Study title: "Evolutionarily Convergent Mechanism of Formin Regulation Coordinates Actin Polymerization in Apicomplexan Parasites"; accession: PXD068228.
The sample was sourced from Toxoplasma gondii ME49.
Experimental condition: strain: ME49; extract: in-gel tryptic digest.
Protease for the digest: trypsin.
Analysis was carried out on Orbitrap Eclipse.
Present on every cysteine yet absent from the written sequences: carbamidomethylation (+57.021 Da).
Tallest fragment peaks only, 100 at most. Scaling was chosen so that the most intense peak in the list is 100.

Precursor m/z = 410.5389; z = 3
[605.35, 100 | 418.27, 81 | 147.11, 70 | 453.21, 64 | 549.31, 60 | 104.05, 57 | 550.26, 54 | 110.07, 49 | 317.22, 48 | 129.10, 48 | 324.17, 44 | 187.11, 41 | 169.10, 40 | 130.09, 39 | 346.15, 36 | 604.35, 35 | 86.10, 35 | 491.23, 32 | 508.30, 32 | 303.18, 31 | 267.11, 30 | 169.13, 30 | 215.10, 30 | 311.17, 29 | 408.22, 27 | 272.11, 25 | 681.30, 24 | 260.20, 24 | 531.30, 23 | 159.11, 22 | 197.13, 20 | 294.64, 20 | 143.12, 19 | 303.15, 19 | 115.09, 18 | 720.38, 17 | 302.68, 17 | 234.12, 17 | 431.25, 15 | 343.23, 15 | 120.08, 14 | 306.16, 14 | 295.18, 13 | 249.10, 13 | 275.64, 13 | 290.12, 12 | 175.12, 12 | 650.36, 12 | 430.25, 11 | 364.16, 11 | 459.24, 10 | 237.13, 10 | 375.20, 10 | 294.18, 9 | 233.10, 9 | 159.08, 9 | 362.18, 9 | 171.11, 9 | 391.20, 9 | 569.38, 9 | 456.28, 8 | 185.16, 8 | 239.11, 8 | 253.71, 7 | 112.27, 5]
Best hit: SVHEPMMTGLK
Confidence: 0.99
Modified residues: none | Chemical formula: C52H88N14O16S2 | Calculated mass: 1228.5944 Da | Mass error: +0.4 ppm | Bond coverage: 9 of 10 | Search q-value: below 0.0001 | Source protein: ATP synthase subunit alpha (TGME49_204400, S8F8X7) | Protein positions: 192-202 | Protein's organism: Toxoplasma gondii | Order not shown by the fragments: S1-V2
Marked peaks:
  86.10 immonium L/I
  104.05 immonium M
  110.07 immonium H
  129.10 y1-H2O
  130.09 y1-NH3
  143.12 int(GL-CO)
  147.11 y1
  159.08 int(TG)
  159.11 y3++
  169.10 b2-H2O
  171.11 int(GL)
  187.11 b2
  233.10 int(MT)
  237.13 int(VH)
  239.11 int(HE-CO)
  249.10 int(HE-H2O)
  260.20 y2
  267.11 int(HE)
  272.11 int(MTG-H2O)
  275.64 b5++
  290.12 int(MTG)
  306.16 b3-H2O
  317.22 y3
  324.17 b3
  346.15 int(HEP-H2O)
  364.16 int(HEP)
  418.27 y4
  453.21 b4
  531.30 y5-H2O
  549.31 y5
  550.26 b5
  681.30 b6